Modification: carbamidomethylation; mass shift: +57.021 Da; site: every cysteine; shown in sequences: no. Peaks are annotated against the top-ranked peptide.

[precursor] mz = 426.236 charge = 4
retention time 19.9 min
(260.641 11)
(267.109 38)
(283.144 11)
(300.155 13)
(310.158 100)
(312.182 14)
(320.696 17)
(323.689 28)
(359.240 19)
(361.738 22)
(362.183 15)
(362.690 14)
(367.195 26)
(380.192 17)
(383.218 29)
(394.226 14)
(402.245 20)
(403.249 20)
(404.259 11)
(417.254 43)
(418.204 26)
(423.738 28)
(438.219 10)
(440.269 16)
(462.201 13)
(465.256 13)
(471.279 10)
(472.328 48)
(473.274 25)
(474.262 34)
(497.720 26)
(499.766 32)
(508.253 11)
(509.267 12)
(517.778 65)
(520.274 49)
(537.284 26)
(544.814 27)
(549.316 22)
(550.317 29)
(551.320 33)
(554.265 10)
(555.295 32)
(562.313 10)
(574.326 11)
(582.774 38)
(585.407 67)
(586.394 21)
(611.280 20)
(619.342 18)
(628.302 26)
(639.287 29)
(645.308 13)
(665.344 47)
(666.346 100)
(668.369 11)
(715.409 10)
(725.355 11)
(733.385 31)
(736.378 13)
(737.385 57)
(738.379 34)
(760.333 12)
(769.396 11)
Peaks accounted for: 312.182 [y(2) +HR] | 383.218 [y(3) +A] | 520.274 [y(4) +H] | 260.641 [y(4)²⁺] | 619.342 [y(5) +V] | 733.385 [y(6) +N] | 367.195 [y(6)²⁺] | 423.738 [y(7)²⁺ +L] | 474.262 [y(8)²⁺ +T] | 517.778 [y(9)²⁺ +S] | 574.326 [y(10)²⁺ +I] | 555.295 [b(3) +VTK[Biotin]] | 465.256 [y(8)-H2O²⁺] | 509.267 [y(9)-NH3²⁺] | 537.284 [b(3)-H2O] | 738.379 [b(5)-NH3]
Call: VTK[Biotin]ISTLNVHAHR
Match confidence: 90%
Could also be: none
Mods: biotinylation on K3 | Intensity explained: 26% | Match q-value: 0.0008

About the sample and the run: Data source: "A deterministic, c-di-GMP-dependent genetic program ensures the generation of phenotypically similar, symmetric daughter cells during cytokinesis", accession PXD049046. The sample comes from Myxococcus xanthus. The sample: material: cells; treatment: biotin 100 µM and cephalexin 35 µg/ml; time: 4 h; medium: 1% CTT liquid medium; extract: streptavidin enrichment of biotinylated proteins, on-bead tryptic digest. Proteolysis: trypsin. Tandem mass spectra were obtained on Orbitrap Exploris 480 by means of HCD fragmentation.